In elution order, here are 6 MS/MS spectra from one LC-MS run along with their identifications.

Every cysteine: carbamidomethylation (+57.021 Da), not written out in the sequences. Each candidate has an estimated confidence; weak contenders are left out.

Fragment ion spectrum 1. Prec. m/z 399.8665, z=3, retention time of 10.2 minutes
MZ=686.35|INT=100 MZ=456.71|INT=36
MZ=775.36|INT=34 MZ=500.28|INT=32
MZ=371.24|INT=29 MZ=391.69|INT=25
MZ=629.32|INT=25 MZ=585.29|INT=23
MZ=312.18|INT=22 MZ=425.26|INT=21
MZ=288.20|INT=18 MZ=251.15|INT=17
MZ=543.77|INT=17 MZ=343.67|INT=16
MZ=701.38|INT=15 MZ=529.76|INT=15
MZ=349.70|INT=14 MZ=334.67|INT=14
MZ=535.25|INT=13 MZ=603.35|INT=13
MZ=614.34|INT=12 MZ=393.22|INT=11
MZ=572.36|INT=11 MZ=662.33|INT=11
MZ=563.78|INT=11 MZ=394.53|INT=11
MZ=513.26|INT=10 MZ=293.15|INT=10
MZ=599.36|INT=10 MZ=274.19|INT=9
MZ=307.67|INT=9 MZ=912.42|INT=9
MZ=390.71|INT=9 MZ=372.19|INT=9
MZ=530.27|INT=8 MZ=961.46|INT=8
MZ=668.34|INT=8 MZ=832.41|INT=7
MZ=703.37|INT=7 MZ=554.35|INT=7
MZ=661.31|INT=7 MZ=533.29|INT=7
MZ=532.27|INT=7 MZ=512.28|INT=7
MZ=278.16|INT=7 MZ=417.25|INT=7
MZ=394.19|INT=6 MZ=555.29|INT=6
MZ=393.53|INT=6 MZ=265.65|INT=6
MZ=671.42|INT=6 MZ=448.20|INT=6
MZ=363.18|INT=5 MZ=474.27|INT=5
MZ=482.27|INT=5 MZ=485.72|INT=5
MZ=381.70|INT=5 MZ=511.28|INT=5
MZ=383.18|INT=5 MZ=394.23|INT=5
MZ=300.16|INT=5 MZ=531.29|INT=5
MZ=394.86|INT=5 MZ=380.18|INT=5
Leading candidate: ATLHNEDELR [secure]
Precursor mass error: -0.7 ppm
Source protein: DNA ligase (ligA, Q1D0P7)
Assignments:
MZ=686.35|INT=100 [unknown] MZ=456.71|INT=36 [y7²⁺]
MZ=775.36|INT=34 [y6] MZ=500.28|INT=32 [unknown]
MZ=371.24|INT=29 [unknown] MZ=391.69|INT=25 [unknown]
MZ=629.32|INT=25 [unknown] MZ=585.29|INT=23 [unknown]
MZ=312.18|INT=22 [unknown] MZ=425.26|INT=21 [unknown]
MZ=288.20|INT=18 [y2] MZ=251.15|INT=17 [unknown]
MZ=543.77|INT=17 [unknown] MZ=343.67|INT=16 [unknown]
MZ=701.38|INT=15 [unknown] MZ=529.76|INT=15 [unknown]
MZ=349.70|INT=14 [unknown] MZ=334.67|INT=14 [unknown]
MZ=535.25|INT=13 [unknown] MZ=603.35|INT=13 [unknown]
MZ=614.34|INT=12 [unknown] MZ=393.22|INT=11 [unknown]
MZ=572.36|INT=11 [unknown] MZ=662.33|INT=11 [unknown]
MZ=563.78|INT=11 [y9²⁺] MZ=394.53|INT=11 [unknown]
MZ=513.26|INT=10 [y8²⁺] MZ=293.15|INT=10 [unknown]
MZ=599.36|INT=10 [unknown] MZ=274.19|INT=9 [unknown]
MZ=307.67|INT=9 [unknown] MZ=912.42|INT=9 [y7]
MZ=390.71|INT=9 [unknown] MZ=372.19|INT=9 [unknown]
MZ=530.27|INT=8 [unknown] MZ=961.46|INT=8 [unknown]
MZ=668.34|INT=8 [unknown] MZ=832.41|INT=7 [unknown]
MZ=703.37|INT=7 [unknown] MZ=554.35|INT=7 [unknown]
MZ=661.31|INT=7 [y5] MZ=533.29|INT=7 [unknown]
MZ=532.27|INT=7 [y4] MZ=512.28|INT=7 [unknown]
MZ=278.16|INT=7 [unknown] MZ=417.25|INT=7 [y3]
MZ=394.19|INT=6 [precursor-NH3³⁺] MZ=555.29|INT=6 [unknown]
MZ=393.53|INT=6 [unknown] MZ=265.65|INT=6 [unknown]
MZ=671.42|INT=6 [unknown] MZ=448.20|INT=6 [y7-NH3²⁺]
MZ=363.18|INT=5 [unknown] MZ=474.27|INT=5 [unknown]
MZ=482.27|INT=5 [unknown] MZ=485.72|INT=5 [unknown]
MZ=381.70|INT=5 [unknown] MZ=511.28|INT=5 [unknown]
MZ=383.18|INT=5 [unknown] MZ=394.23|INT=5 [unknown]
MZ=300.16|INT=5 [unknown] MZ=531.29|INT=5 [unknown]
MZ=394.86|INT=5 [unknown] MZ=380.18|INT=5 [unknown]
Likely co-fragmented peptide: LGEEPVR [z=2] - y2 274.19, b3 300.16, y3 371.24, y4 500.28, y5 629.32, y6 686.35

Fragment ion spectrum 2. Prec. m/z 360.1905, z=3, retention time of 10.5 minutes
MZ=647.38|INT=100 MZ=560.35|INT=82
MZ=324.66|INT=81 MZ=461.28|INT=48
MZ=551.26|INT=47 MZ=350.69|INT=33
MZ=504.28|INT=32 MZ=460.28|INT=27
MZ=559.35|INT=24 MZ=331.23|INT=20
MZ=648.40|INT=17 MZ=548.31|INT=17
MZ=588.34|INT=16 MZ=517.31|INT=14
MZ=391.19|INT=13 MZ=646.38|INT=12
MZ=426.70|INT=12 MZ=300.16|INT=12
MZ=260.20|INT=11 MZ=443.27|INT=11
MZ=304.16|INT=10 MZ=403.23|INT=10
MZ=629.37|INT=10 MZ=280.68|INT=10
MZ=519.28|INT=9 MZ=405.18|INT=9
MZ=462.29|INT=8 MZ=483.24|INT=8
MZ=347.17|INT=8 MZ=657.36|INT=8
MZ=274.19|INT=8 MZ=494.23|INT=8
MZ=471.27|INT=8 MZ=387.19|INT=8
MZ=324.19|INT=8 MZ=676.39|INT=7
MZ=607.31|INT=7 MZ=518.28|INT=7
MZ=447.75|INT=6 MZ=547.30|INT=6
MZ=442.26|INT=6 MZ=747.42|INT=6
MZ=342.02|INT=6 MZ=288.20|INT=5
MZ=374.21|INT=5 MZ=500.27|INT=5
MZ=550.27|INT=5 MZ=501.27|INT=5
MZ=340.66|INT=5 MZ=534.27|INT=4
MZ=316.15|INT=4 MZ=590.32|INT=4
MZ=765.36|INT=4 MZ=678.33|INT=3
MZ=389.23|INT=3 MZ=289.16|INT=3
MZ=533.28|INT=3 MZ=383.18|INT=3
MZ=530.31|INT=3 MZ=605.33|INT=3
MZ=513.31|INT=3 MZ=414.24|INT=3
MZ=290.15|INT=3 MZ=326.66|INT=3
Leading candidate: ILSSMKDER [probable]
Precursor mass error: +0.8 ppm
Assignments:
MZ=647.38|INT=100 [unknown] MZ=560.35|INT=82 [unknown]
MZ=324.66|INT=81 [unknown] MZ=461.28|INT=48 [unknown]
MZ=551.26|INT=47 [unknown] MZ=350.69|INT=33 [unknown]
MZ=504.28|INT=32 [unknown] MZ=460.28|INT=27 [unknown]
MZ=559.35|INT=24 [unknown] MZ=331.23|INT=20 [unknown]
MZ=648.40|INT=17 [unknown] MZ=548.31|INT=17 [unknown]
MZ=588.34|INT=16 [unknown] MZ=517.31|INT=14 [unknown]
MZ=391.19|INT=13 [unknown] MZ=646.38|INT=12 [unknown]
MZ=426.70|INT=12 [y7²⁺] MZ=300.16|INT=12 [unknown]
MZ=260.20|INT=11 [unknown] MZ=443.27|INT=11 [unknown]
MZ=304.16|INT=10 [y2] MZ=403.23|INT=10 [unknown]
MZ=629.37|INT=10 [unknown] MZ=280.68|INT=10 [unknown]
MZ=519.28|INT=9 [unknown] MZ=405.18|INT=9 [unknown]
MZ=462.29|INT=8 [unknown] MZ=483.24|INT=8 [y8²⁺]
MZ=347.17|INT=8 [unknown] MZ=657.36|INT=8 [unknown]
MZ=274.19|INT=8 [unknown] MZ=494.23|INT=8 [unknown]
MZ=471.27|INT=8 [unknown] MZ=387.19|INT=8 [unknown]
MZ=324.19|INT=8 [unknown] MZ=676.39|INT=7 [unknown]
MZ=607.31|INT=7 [unknown] MZ=518.28|INT=7 [unknown]
MZ=447.75|INT=6 [unknown] MZ=547.30|INT=6 [unknown]
MZ=442.26|INT=6 [unknown] MZ=747.42|INT=6 [unknown]
MZ=342.02|INT=6 [unknown] MZ=288.20|INT=5 [unknown]
MZ=374.21|INT=5 [unknown] MZ=500.27|INT=5 [unknown]
MZ=550.27|INT=5 [unknown] MZ=501.27|INT=5 [unknown]
MZ=340.66|INT=5 [unknown] MZ=534.27|INT=4 [unknown]
MZ=316.15|INT=4 [unknown] MZ=590.32|INT=4 [unknown]
MZ=765.36|INT=4 [y6] MZ=678.33|INT=3 [y5]
MZ=389.23|INT=3 [unknown] MZ=289.16|INT=3 [unknown]
MZ=533.28|INT=3 [unknown] MZ=383.18|INT=3 [y6²⁺]
MZ=530.31|INT=3 [unknown] MZ=605.33|INT=3 [unknown]
MZ=513.31|INT=3 [unknown] MZ=414.24|INT=3 [unknown]
MZ=290.15|INT=3 [unknown] MZ=326.66|INT=3 [unknown]

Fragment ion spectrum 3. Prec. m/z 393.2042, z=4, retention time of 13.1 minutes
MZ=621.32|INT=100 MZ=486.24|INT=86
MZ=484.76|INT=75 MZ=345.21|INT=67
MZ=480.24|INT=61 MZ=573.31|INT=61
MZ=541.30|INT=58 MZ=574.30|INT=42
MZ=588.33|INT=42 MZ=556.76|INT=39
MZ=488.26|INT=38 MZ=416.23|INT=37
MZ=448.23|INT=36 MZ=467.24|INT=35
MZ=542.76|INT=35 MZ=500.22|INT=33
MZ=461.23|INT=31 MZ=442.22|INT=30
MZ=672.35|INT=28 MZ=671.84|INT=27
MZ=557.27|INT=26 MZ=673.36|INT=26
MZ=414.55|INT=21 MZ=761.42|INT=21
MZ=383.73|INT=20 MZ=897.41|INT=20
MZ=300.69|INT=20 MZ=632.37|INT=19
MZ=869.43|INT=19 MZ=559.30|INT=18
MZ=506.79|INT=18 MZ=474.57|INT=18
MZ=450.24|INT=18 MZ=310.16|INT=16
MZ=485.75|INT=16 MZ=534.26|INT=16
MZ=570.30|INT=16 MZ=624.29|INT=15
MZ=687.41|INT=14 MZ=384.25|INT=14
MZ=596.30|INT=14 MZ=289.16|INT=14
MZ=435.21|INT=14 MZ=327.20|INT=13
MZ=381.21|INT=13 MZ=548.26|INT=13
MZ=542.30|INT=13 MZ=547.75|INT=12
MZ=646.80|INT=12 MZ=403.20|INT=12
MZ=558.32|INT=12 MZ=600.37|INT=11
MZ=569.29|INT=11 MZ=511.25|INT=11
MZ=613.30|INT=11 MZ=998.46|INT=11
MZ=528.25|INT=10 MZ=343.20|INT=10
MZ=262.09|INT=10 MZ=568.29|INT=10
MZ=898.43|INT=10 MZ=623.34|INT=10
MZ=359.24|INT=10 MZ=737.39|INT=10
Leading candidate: LGGTCLHRGCIPTK [secure]
Precursor mass error: -2.5 ppm
Assignments:
MZ=621.32|INT=100 [y10²⁺] MZ=486.24|INT=86 [y13³⁺]
MZ=484.76|INT=75 [y8²⁺] MZ=345.21|INT=67 [y3]
MZ=480.24|INT=61 [unknown] MZ=573.31|INT=61 [unknown]
MZ=541.30|INT=58 [y9²⁺] MZ=574.30|INT=42 [unknown]
MZ=588.33|INT=42 [unknown] MZ=556.76|INT=39 [b10²⁺]
MZ=488.26|INT=38 [unknown] MZ=416.23|INT=37 [y7²⁺]
MZ=448.23|INT=36 [b8²⁺] MZ=467.24|INT=35 [y12³⁺]
MZ=542.76|INT=35 [unknown] MZ=500.22|INT=33 [unknown]
MZ=461.23|INT=31 [unknown] MZ=442.22|INT=30 [unknown]
MZ=672.35|INT=28 [y11²⁺ isotope] MZ=671.84|INT=27 [y11²⁺]
MZ=557.27|INT=26 [unknown] MZ=673.36|INT=26 [unknown]
MZ=414.55|INT=21 [y10³⁺] MZ=761.42|INT=21 [unknown]
MZ=383.73|INT=20 [unknown] MZ=897.41|INT=20 [unknown]
MZ=300.69|INT=20 [unknown] MZ=632.37|INT=19 [unknown]
MZ=869.43|INT=19 [unknown] MZ=559.30|INT=18 [unknown]
MZ=506.79|INT=18 [unknown] MZ=474.57|INT=18 [unknown]
MZ=450.24|INT=18 [unknown] MZ=310.16|INT=16 [unknown]
MZ=485.75|INT=16 [unknown] MZ=534.26|INT=16 [unknown]
MZ=570.30|INT=16 [unknown] MZ=624.29|INT=15 [unknown]
MZ=687.41|INT=14 [unknown] MZ=384.25|INT=14 [unknown]
MZ=596.30|INT=14 [unknown] MZ=289.16|INT=14 [unknown]
MZ=435.21|INT=14 [unknown] MZ=327.20|INT=13 [y3-H2O]
MZ=381.21|INT=13 [unknown] MZ=548.26|INT=13 [unknown]
MZ=542.30|INT=13 [unknown] MZ=547.75|INT=12 [b10-H2O²⁺]
MZ=646.80|INT=12 [unknown] MZ=403.20|INT=12 [unknown]
MZ=558.32|INT=12 [unknown] MZ=600.37|INT=11 [unknown]
MZ=569.29|INT=11 [unknown] MZ=511.25|INT=11 [unknown]
MZ=613.30|INT=11 [b11²⁺] MZ=998.46|INT=11 [unknown]
MZ=528.25|INT=10 [unknown] MZ=343.20|INT=10 [unknown]
MZ=262.09|INT=10 [unknown] MZ=568.29|INT=10 [unknown]
MZ=898.43|INT=10 [unknown] MZ=623.34|INT=10 [unknown]
MZ=359.24|INT=10 [unknown] MZ=737.39|INT=10 [unknown]

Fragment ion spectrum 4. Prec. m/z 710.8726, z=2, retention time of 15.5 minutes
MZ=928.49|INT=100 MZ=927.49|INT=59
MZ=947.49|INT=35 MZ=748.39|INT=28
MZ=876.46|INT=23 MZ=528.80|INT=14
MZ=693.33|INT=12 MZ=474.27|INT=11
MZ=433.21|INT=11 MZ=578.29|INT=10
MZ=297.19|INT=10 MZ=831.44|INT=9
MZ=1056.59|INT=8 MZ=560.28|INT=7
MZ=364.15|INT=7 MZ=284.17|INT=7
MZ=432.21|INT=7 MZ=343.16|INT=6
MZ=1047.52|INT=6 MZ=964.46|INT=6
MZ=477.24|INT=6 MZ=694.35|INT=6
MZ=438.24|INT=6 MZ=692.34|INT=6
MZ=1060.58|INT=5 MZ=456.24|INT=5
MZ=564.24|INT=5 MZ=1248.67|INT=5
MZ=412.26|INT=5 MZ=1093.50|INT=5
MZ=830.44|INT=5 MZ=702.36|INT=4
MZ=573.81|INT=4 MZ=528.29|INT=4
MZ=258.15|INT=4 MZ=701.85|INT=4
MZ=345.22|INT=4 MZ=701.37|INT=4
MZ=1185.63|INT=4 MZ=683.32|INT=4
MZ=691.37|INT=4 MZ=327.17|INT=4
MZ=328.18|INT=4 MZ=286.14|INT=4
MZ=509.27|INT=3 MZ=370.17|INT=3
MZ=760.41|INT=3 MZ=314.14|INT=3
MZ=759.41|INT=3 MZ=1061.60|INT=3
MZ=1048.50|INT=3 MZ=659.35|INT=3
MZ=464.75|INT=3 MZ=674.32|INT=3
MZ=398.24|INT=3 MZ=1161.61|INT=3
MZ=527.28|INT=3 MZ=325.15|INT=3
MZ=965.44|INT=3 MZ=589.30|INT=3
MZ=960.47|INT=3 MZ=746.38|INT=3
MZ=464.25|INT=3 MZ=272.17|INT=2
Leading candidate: ATSTLAQGLTGSGTR [secure]
Precursor mass error: -0.8 ppm
Source protein: Uncharacterized protein (BHS09_30805, A0AAE6KV10)
Assignments:
MZ=928.49|INT=100 [unknown] MZ=927.49|INT=59 [b10-NH3]
MZ=947.49|INT=35 [y10] MZ=748.39|INT=28 [y8]
MZ=876.46|INT=23 [y9] MZ=528.80|INT=14 [unknown]
MZ=693.33|INT=12 [unknown] MZ=474.27|INT=11 [unknown]
MZ=433.21|INT=11 [unknown] MZ=578.29|INT=10 [y6]
MZ=297.19|INT=10 [unknown] MZ=831.44|INT=9 [unknown]
MZ=1056.59|INT=8 [unknown] MZ=560.28|INT=7 [y6-H2O]
MZ=364.15|INT=7 [unknown] MZ=284.17|INT=7 [unknown]
MZ=432.21|INT=7 [unknown] MZ=343.16|INT=6 [b4-H2O]
MZ=1047.52|INT=6 [unknown] MZ=964.46|INT=6 [unknown]
MZ=477.24|INT=6 [y5] MZ=694.35|INT=6 [unknown]
MZ=438.24|INT=6 [unknown] MZ=692.34|INT=6 [unknown]
MZ=1060.58|INT=5 [y11] MZ=456.24|INT=5 [b5-H2O]
MZ=564.24|INT=5 [unknown] MZ=1248.67|INT=5 [y13]
MZ=412.26|INT=5 [unknown] MZ=1093.50|INT=5 [unknown]
MZ=830.44|INT=5 [unknown] MZ=702.36|INT=4 [precursor-NH3²⁺]
MZ=573.81|INT=4 [unknown] MZ=528.29|INT=4 [unknown]
MZ=258.15|INT=4 [unknown] MZ=701.85|INT=4 [unknown]
MZ=345.22|INT=4 [unknown] MZ=701.37|INT=4 [unknown]
MZ=1185.63|INT=4 [unknown] MZ=683.32|INT=4 [unknown]
MZ=691.37|INT=4 [y7] MZ=327.17|INT=4 [unknown]
MZ=328.18|INT=4 [unknown] MZ=286.14|INT=4 [unknown]
MZ=509.27|INT=3 [unknown] MZ=370.17|INT=3 [unknown]
MZ=760.41|INT=3 [unknown] MZ=314.14|INT=3 [unknown]
MZ=759.41|INT=3 [unknown] MZ=1061.60|INT=3 [unknown]
MZ=1048.50|INT=3 [unknown] MZ=659.35|INT=3 [unknown]
MZ=464.75|INT=3 [unknown] MZ=674.32|INT=3 [unknown]
MZ=398.24|INT=3 [unknown] MZ=1161.61|INT=3 [unknown]
MZ=527.28|INT=3 [b6-H2O] MZ=325.15|INT=3 [unknown]
MZ=965.44|INT=3 [unknown] MZ=589.30|INT=3 [unknown]
MZ=960.47|INT=3 [unknown] MZ=746.38|INT=3 [unknown]
MZ=464.25|INT=3 [unknown] MZ=272.17|INT=2 [unknown]
Likely co-fragmented peptide: SFEKPAAVDEGLR [z=2] - y3 345.22, b3 364.15, y4 474.27, b5 589.30, b8 830.44

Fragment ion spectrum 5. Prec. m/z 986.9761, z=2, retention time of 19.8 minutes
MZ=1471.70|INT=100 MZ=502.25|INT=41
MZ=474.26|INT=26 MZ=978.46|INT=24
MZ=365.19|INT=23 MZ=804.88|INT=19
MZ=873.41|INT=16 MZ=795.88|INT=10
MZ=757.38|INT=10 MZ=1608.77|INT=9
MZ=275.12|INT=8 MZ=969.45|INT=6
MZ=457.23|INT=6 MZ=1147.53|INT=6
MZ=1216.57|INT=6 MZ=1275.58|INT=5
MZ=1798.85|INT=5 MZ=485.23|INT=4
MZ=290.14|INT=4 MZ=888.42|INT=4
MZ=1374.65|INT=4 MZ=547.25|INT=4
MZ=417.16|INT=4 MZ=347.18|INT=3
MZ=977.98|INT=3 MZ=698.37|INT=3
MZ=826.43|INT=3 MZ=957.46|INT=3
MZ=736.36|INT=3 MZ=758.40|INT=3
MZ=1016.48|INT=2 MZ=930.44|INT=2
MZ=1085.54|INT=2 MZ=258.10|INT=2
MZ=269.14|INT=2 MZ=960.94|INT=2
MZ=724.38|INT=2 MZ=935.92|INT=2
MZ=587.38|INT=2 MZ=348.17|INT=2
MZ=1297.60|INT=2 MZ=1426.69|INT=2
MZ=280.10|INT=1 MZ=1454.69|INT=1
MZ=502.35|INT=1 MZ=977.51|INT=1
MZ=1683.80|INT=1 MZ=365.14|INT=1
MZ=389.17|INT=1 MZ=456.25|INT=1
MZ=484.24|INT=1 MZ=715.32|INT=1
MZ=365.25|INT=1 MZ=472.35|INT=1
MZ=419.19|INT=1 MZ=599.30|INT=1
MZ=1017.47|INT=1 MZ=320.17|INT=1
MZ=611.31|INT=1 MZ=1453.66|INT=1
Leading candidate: LNHHPVQMQMPIGAEDR [secure]
Precursor mass error: -1.6 ppm
Source protein: Elongation factor G 1 (fusA1, Q1D9P5)
Assignments:
MZ=1471.70|INT=100 [y13] MZ=502.25|INT=41 [b4]
MZ=474.26|INT=26 [a4] MZ=978.46|INT=24 [precursor-NH3²⁺]
MZ=365.19|INT=23 [b3] MZ=804.88|INT=19 [y14²⁺]
MZ=873.41|INT=16 [y15²⁺] MZ=795.88|INT=10 [y14-H2O²⁺]
MZ=757.38|INT=10 [y7] MZ=1608.77|INT=9 [y14]
MZ=275.12|INT=8 [HH internal] MZ=969.45|INT=6 [unknown]
MZ=457.23|INT=6 [unknown] MZ=1147.53|INT=6 [y10]
MZ=1216.57|INT=6 [b10] MZ=1275.58|INT=5 [y11]
MZ=1798.85|INT=5 [b16] MZ=485.23|INT=4 [b4-NH3]
MZ=290.14|INT=4 [y2] MZ=888.42|INT=4 [y8]
MZ=1374.65|INT=4 [y12] MZ=547.25|INT=4 [y5]
MZ=417.16|INT=4 [unknown] MZ=347.18|INT=3 [b3-H2O]
MZ=977.98|INT=3 [precursor-H2O²⁺] MZ=698.37|INT=3 [b6]
MZ=826.43|INT=3 [b7] MZ=957.46|INT=3 [b8]
MZ=736.36|INT=3 [y13²⁺] MZ=758.40|INT=3 [unknown]
MZ=1016.48|INT=2 [y9] MZ=930.44|INT=2 [y16²⁺]
MZ=1085.54|INT=2 [b9] MZ=258.10|INT=2 [unknown]
MZ=269.14|INT=2 [unknown] MZ=960.94|INT=2 [unknown]
MZ=724.38|INT=2 [unknown] MZ=935.92|INT=2 [unknown]
MZ=587.38|INT=2 [unknown] MZ=348.17|INT=2 [b3-NH3]
MZ=1297.60|INT=2 [unknown] MZ=1426.69|INT=2 [b12]
MZ=280.10|INT=1 [unknown] MZ=1454.69|INT=1 [y13-NH3]
MZ=502.35|INT=1 [unknown] MZ=977.51|INT=1 [unknown]
MZ=1683.80|INT=1 [b15] MZ=365.14|INT=1 [unknown]
MZ=389.17|INT=1 [NHH internal] MZ=456.25|INT=1 [unknown]
MZ=484.24|INT=1 [b4-H2O] MZ=715.32|INT=1 [PVQMQM internal]
MZ=365.25|INT=1 [unknown] MZ=472.35|INT=1 [unknown]
MZ=419.19|INT=1 [y3] MZ=599.30|INT=1 [b5]
MZ=1017.47|INT=1 [unknown] MZ=320.17|INT=1 [unknown]
MZ=611.31|INT=1 [unknown] MZ=1453.66|INT=1 [unknown]

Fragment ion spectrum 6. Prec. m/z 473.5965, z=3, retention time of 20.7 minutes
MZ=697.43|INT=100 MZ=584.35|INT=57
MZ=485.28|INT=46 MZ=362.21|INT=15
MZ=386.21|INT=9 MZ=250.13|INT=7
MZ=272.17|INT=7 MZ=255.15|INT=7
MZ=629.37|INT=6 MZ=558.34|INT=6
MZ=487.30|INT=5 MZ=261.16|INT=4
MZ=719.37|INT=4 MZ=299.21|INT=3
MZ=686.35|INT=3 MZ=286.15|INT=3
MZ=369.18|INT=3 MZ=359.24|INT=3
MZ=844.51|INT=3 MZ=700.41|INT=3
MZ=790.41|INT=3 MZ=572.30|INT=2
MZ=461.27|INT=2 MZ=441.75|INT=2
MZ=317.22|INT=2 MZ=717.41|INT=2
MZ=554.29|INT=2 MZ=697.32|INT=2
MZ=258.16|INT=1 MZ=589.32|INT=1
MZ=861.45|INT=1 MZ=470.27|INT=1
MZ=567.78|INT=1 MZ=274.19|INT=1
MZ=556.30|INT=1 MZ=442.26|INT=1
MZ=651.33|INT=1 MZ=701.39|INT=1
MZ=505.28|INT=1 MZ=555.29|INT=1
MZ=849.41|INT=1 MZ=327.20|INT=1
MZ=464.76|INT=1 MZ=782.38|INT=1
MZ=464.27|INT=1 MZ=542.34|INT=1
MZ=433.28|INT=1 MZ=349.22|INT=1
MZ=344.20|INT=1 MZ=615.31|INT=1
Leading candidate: KIDGASFAAAQLAR [probable]
Precursor mass error: -0.1 ppm
Assignments:
MZ=697.43|INT=100 [unknown] MZ=584.35|INT=57 [unknown]
MZ=485.28|INT=46 [unknown] MZ=362.21|INT=15 [unknown]
MZ=386.21|INT=9 [unknown] MZ=250.13|INT=7 [unknown]
MZ=272.17|INT=7 [unknown] MZ=255.15|INT=7 [unknown]
MZ=629.37|INT=6 [y6] MZ=558.34|INT=6 [y5]
MZ=487.30|INT=5 [y4] MZ=261.16|INT=4 [unknown]
MZ=719.37|INT=4 [b7] MZ=299.21|INT=3 [unknown]
MZ=686.35|INT=3 [unknown] MZ=286.15|INT=3 [unknown]
MZ=369.18|INT=3 [unknown] MZ=359.24|INT=3 [y3]
MZ=844.51|INT=3 [unknown] MZ=700.41|INT=3 [y7]
MZ=790.41|INT=3 [b8] MZ=572.30|INT=2 [b6]
MZ=461.27|INT=2 [unknown] MZ=441.75|INT=2 [unknown]
MZ=317.22|INT=2 [unknown] MZ=717.41|INT=2 [unknown]
MZ=554.29|INT=2 [b6-H2O] MZ=697.32|INT=2 [unknown]
MZ=258.16|INT=1 [unknown] MZ=589.32|INT=1 [unknown]
MZ=861.45|INT=1 [b9] MZ=470.27|INT=1 [y4-NH3]
MZ=567.78|INT=1 [unknown] MZ=274.19|INT=1 [unknown]
MZ=556.30|INT=1 [unknown] MZ=442.26|INT=1 [unknown]
MZ=651.33|INT=1 [unknown] MZ=701.39|INT=1 [unknown]
MZ=505.28|INT=1 [unknown] MZ=555.29|INT=1 [unknown]
MZ=849.41|INT=1 [unknown] MZ=327.20|INT=1 [unknown]
MZ=464.76|INT=1 [unknown] MZ=782.38|INT=1 [unknown]
MZ=464.27|INT=1 [unknown] MZ=542.34|INT=1 [unknown]
MZ=433.28|INT=1 [unknown] MZ=349.22|INT=1 [unknown]
MZ=344.20|INT=1 [unknown] MZ=615.31|INT=1 [unknown]
Likely co-fragmented peptide: TFLVVNPR [z=2] - y2 272.17, b3 362.21, y3 386.21, b4 461.27, y4 485.28, y5 584.35, y6 697.43, y7 844.51

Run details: Biological source: Myxococcus xanthus. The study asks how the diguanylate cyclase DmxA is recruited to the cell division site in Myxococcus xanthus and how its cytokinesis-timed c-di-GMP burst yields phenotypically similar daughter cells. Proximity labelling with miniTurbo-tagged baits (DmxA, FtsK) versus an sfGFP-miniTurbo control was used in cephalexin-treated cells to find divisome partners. Conditions of this sample: material: cells; treatment: biotin 100 µM and cephalexin 35 µg/ml; time: 4 h; medium: 1% CTT liquid medium; extract: streptavidin enrichment of biotinylated proteins, on-bead tryptic digest. The protease here was trypsin. Note that the data were acquired on Orbitrap Exploris 480 with HCD fragmentation.